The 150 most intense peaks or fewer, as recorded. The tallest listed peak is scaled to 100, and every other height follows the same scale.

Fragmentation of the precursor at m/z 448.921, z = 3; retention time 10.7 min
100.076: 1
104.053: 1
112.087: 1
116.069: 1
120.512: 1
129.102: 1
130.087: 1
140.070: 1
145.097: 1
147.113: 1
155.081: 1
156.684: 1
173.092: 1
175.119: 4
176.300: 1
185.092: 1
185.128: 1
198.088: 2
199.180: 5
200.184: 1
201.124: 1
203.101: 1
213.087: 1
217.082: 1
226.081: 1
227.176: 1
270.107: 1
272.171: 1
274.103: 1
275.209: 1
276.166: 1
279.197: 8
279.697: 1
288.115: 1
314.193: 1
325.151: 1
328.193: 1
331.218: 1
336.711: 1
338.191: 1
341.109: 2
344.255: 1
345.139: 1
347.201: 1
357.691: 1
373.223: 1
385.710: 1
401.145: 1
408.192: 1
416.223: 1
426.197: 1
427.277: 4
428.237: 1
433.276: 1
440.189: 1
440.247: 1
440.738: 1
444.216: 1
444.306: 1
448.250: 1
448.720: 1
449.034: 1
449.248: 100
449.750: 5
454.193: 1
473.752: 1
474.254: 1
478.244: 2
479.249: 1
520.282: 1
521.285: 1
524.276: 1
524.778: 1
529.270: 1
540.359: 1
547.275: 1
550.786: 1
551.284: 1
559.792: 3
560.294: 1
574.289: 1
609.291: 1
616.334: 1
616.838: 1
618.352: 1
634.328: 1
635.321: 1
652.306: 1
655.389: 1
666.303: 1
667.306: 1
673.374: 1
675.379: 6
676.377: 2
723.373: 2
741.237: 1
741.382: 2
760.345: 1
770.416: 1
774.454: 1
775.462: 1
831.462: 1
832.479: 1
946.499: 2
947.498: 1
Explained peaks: y_1 +K (147.11), y_2 +K (275.21), y_4 +SA (433.28), y_6 +GQ (618.35), y_7 +G (675.38), y_7^2 (338.19), y_8 +V (774.45), y_9 +G (831.46), y_10 +D (946.50), y_10^2 (473.75), y_11^2 +T (524.28), y_12^2 +A (559.79), y_13^2 +I (616.33), b_2 +LI (227.18), y_1-18 (129.10), y_1-17 (130.09), y_5-18^2 (272.17), y_12-18^2 (550.79), a_2 (199.18), int. TDG (274.10), int. ATDG (345.14), a_2 13C (200.18), y_10^2 13C (474.25), y_11^2 13C (524.78), y_12-18^2 13C (551.28), y_12^2 13C (560.29), y_13^2 13C (616.84), y_7 13C (676.38), y_8 13C (775.46), y_10 13C (947.50)
Candidate: LIATDGVGGQSAKK 0.99
Elemental formula: C57H101N17O20
Source protein: GTPase Obg (obg, B2UQ30)
Position in protein: 64-77
Species: Akkermansia muciniphila
Precursor neutral mass: 1343.741 Da
Residues whose order the peaks leave open: G9-Q10, S11-A12

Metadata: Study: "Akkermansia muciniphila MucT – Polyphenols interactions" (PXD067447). Organism of origin: Akkermansia muciniphila ATCC BAA-835. Sample details: strain: MucT (ATCC BAA-835); material: cells; medium: basal medium; treatment: vehicle control; time: 21 h. Protease for the digest: trypsin. Instrument = Orbitrap Exploris 480; fragmentation = HCD.